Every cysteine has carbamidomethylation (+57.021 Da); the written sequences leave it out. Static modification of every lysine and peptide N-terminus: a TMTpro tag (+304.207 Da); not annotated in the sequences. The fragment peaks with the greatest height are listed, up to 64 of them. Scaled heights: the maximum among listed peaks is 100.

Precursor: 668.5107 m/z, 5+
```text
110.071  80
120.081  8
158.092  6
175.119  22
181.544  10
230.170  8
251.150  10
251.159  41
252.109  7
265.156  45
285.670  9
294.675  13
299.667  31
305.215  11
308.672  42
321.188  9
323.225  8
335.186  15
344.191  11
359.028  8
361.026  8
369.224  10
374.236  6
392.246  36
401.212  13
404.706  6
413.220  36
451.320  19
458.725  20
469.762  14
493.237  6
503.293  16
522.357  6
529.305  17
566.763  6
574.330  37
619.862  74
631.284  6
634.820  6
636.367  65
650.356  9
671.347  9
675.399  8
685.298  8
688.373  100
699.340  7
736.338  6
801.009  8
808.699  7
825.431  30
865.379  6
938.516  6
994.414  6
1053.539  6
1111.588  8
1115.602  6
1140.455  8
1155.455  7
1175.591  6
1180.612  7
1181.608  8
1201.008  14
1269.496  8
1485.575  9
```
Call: SHSANDSEEFFREDDSGADLHNATNLR 0.99
Mods: only the fixed ones | Molecular formula: C132[13C]7H209N41[15N]2O53 | Calculated mass: 3337.5156 Da | Precursor error: +0.4 ppm | Backbone bonds with an ion: 17 of 26 | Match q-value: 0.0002 | Neutral mass: 3337.517 Da | Residues the ladder does not order: S7-E8, F10-D15, G17-A18, T24-L26
Ion assignments: y1 at 175.119 | y4 at 503.293 | y5 at 574.330 | y6 at 688.373 | y7 at 825.431 | y7²⁺ at 413.220 | y8 at 938.516 | y8²⁺ at 469.762 | y9 at 1053.539 | y11 at 1181.608 | y12²⁺ at 634.820 | y19³⁺ at 736.338 | b1 at 392.246 | b2 at 529.305 | b2²⁺ at 265.156 | b3²⁺ at 308.672 | b4²⁺ at 344.191 | b5²⁺ at 401.212 | b6²⁺ at 458.725 | b8²⁺ at 566.763 | b9²⁺ at 631.284 | b19²⁺ at 1201.008 | b19³⁺ at 801.009 | y1-NH3 at 158.092 | y6-NH3 at 671.347 | y7-NH3²⁺ at 404.706 | b3-H2O²⁺ at 299.667 | b4-H2O²⁺ at 335.186 | b7-H2O²⁺ at 493.237 | int LH at 251.150 | int HN at 252.109 | Imm-H at 110.071 | Imm-F at 120.081 | intact tag at 305.215

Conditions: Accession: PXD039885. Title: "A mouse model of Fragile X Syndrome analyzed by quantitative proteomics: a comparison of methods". Sample organism: Mus musculus. Recorded for this sample: material: cerebellum; tmt mix: wild type and Fmr1 knockout. Digestion: trypsin. The mass spectrometer used was Orbitrap Eclipse, with HCD as the fragmentation method.